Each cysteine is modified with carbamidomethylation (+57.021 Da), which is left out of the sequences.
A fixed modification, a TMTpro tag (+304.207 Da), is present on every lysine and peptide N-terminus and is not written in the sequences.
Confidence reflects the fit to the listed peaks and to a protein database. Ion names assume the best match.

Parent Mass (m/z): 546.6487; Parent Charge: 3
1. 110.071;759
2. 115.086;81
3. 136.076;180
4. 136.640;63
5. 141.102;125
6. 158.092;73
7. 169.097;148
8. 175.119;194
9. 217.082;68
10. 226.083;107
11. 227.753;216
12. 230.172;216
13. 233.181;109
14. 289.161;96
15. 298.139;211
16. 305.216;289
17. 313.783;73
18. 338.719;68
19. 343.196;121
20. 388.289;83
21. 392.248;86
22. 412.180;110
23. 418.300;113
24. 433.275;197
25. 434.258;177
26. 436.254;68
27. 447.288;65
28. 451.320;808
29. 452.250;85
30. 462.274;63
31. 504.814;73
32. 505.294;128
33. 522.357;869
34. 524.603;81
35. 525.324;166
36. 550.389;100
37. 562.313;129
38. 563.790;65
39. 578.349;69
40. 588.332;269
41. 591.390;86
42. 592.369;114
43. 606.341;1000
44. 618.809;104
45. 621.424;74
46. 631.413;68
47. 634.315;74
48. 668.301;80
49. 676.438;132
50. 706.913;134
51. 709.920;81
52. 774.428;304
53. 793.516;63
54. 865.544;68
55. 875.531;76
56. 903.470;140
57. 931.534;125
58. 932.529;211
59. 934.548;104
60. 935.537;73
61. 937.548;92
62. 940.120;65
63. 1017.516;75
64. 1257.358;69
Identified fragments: 451.320 (y1 +K), 522.357 (y2 +A), 621.424 (y3 +V), 935.537 (y6 +AEN), 434.258 (b1 +E), 505.294 (b2 +A), 606.341 (b3 +T), 774.428 (b5 +PA), 903.470 (b6 +E), 1017.516 (b7 +N), 588.332 (b3-H2O), 578.349 (a3), 298.139 (PAE internal), 412.180 (PAEN internal), 305.216 (whole tag)
Shortlist:
- EATPAENVAK [99%]
Calculated monoisotopic mass: 1636.9281 Da | Precursor error: -2.4 ppm | Explained intensity: 44% | Source protein: FAST kinase domain-containing protein 5, mitochondrial (FASTKD5, Q7L8L6) | Protein positions: 606-615 | Species: Homo sapiens | Precursor neutral mass: 1636.924 Da | Order not shown by the fragments: none

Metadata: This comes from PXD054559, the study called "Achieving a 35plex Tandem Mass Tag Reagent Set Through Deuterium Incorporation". Source species: Homo sapiens. The sample: material: cells. The proteins had been digested by trypsin. Fragmented by HCD.